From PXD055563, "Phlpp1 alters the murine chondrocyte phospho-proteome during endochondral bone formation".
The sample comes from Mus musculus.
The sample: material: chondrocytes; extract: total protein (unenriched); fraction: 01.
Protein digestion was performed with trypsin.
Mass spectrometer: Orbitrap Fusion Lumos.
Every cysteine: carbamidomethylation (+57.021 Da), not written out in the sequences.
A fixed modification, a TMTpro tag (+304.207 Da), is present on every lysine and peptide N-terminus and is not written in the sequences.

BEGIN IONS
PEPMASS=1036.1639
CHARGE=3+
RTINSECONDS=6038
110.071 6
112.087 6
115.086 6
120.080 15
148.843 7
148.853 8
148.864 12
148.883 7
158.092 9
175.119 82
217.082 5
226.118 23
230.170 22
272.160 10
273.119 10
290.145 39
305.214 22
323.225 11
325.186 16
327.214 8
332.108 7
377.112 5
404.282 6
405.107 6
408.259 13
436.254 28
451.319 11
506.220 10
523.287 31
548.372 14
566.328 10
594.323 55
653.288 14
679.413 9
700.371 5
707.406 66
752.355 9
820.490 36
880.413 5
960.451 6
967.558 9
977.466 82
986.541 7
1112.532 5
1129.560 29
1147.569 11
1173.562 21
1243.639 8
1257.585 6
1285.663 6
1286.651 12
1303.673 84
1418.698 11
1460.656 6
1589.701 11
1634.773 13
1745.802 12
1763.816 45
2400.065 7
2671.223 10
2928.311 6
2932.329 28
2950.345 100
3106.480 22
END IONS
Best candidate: MSAIIFTCDESEDIGRPQVFSEDR (99%)
Modifications: only the fixed ones
Molecular formula: C126[13C]7H209N33[15N]2O46S2
Calculated mass: 3105.4708 Da
Measured neutral mass: 3105.470 Da
Residues whose order the peaks leave open: T7-D9, S11-E12, I14-R16, S21-E22
Peaks accounted for: immonium R-17 (112.09), immonium F (120.08), y1-17 (158.09), y1 (175.12), ES internal (217.08), PQ internal (226.12), SAI internal (272.16), y2-17 (273.12), y2 (290.15), intact tag (305.21), PQV internal (325.19), IGR internal (327.21), DES internal (332.11), TCD internal (377.11), CDE internal (405.11), a1 (408.26), b1 (436.25), y4 (506.22), b2 (523.29), a3 (566.33), b3 (594.32), y5 (653.29), a4 (679.41), b4 (707.41), y6 (752.36), b5 (820.49), y7 (880.41), b6 (967.56), y8 (977.47), y10-17 (1173.56), y11-18 (1285.66), y11-17 (1286.65), y11 (1303.67), y12 (1418.70), y14 (1634.77), y15-18 (1745.80), y15 (1763.82), y20 (2400.07), y23 (2671.22), precursor (3106.48)